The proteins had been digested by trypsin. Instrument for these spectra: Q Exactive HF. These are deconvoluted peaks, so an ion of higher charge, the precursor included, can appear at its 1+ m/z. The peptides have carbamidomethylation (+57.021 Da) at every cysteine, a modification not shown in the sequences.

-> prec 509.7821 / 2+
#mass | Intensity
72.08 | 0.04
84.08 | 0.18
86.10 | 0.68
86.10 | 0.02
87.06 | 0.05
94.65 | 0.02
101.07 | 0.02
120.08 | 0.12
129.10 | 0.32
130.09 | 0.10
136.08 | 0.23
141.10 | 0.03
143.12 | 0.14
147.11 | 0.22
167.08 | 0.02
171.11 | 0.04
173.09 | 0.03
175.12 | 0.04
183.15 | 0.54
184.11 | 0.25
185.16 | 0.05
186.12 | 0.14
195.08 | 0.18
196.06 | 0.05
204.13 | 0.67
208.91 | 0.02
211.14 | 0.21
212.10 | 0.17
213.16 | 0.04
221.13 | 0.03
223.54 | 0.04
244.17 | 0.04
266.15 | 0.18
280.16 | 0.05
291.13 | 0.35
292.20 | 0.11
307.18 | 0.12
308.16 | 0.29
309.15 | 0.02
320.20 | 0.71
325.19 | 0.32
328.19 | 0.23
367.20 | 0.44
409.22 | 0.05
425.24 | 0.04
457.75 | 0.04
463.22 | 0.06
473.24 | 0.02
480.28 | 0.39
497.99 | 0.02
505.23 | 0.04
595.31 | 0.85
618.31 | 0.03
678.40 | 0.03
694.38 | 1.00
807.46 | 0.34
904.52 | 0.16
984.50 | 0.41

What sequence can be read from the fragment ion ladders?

Precursor (2+) at m/z 509.7821: neutral mass 1017.550 Da.

The y-ion series, read from the C-terminus, with a start of 19.018 (water plus a proton):
y1 147.11: +128.09 = K
y2 204.13: +57.02 = G
y3 367.20: +163.07 = Y
y4 480.28: +113.08 = L/I
y5 595.31: +115.03 = D
y6 694.38: +99.07 = V
y7 807.46: +113.08 = L/I
y8 904.52: +97.06 = P
Interval from the last y ion to the full peptide (MH+): 114.04 = N

The b series goes from the N-terminus, and its starting value is a proton (1.007):
b2 212.10: +211.09 = a gap (could be N + P, in either order)
b3 325.19: +113.09 = L/I

The peptide in the match is NPIVDLYGK, at 1017.549 Da by calculation. The masses do not tell L from I, so that choice is not read from the ladders.

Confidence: very high
Marked peaks:
72.08: immonium V
84.08: immonium K-NH3
86.10: immonium L/I
87.06: a(1)
129.10: y(1)-H2O
130.09: y(1)-NH3
136.08: immonium Y
147.11: y(1)
183.15: internal-PI-CO
184.11: a(2)
185.16: internal-IV-CO
186.12: y(2)-H2O
195.08: b(2)-NH3
204.13: y(2)
211.14: internal-PI
212.10: b(2)
213.16: internal-IV
307.18: b(3)-H2O
308.16: b(3)-NH3
325.19: b(3)
328.19: internal-IVD
367.20: y(3)
425.24: internal-PIVD
480.28: y(4)
595.31: y(5)
694.38: y(6)
807.46: y(7)
904.52: y(8)